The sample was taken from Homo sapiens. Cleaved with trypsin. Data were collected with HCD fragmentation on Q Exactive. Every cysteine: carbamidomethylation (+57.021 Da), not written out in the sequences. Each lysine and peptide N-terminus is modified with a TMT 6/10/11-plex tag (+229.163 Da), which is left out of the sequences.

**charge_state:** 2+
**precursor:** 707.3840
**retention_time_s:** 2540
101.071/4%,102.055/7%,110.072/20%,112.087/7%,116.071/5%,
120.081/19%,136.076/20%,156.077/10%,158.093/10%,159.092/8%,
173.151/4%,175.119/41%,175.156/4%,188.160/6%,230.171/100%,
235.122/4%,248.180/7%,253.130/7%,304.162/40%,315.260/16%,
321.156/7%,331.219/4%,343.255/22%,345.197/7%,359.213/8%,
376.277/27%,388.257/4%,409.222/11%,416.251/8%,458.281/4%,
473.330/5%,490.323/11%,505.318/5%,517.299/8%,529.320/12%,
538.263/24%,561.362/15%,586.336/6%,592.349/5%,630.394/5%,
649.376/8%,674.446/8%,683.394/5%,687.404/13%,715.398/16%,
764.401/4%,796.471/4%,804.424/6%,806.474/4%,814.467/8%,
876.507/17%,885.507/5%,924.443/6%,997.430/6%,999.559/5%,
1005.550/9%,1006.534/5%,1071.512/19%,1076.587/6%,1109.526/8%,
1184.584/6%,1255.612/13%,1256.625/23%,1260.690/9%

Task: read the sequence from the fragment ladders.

Given a precursor m/z of 707.3840 and a charge of 2+, the neutral mass equals 1412.753 Da.

y series, reading in from the C-terminus, initial value water plus a proton (19.018):
y1 175.119: +156.101 = R
y3 409.222: +234.103 = a gap that may be A + Y, or F + S, or H + P (this step gives no order)
y4 538.263: +129.041 = E
y 924.443: +386.180 = a gap, not read here
y 1071.512: +147.069 = F
Taking the last y ion from MH+ leaves 342.25 = L/I with the terminal +229.16

We read the b series from the N-terminus, starting from a proton (1.007):
b1 343.255: +342.248 = L/I with the terminal +229.16
b2 490.323: +147.068 = F
b3 561.362: +71.039 = A
b4 674.446: +113.084 = L/I
b6 876.507: +202.061 = a gap that may be A + M, or D + S (this step gives no order)
b7 1005.550: +129.043 = E
b8 1076.587: +71.037 = A
Step from the final b ion to the whole peptide (MH+ - H2O): 319.16 = a gap that may be R + Y (this step gives no order)

From b 1076.587, y 175.119 and the neutral mass: 163.06 = Y

From these steps alone: LFAL[202.061]EAYR. Read L as L or I.

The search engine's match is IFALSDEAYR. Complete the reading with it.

SD accounts for the 202.061 gap (calc. 202.059).
The whole peptide comes to 1412.750 Da, against 1412.753 measured.

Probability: 99%
Marked peaks:
230.17 → intact tag
175.12 → y1
538.26 → y4
343.26 → b1
136.08 → immonium Y
1071.51 → y9
120.08 → immonium F
876.51 → b6
315.26 → a1
561.36 → b3
409.22 → y3
490.32 → b2
158.09 → y1-NH3
1005.55 → b7
674.45 → b4
102.06 → immonium E
321.16 → y2-NH3
112.09 → immonium R-NH3
924.44 → y8
1076.59 → b8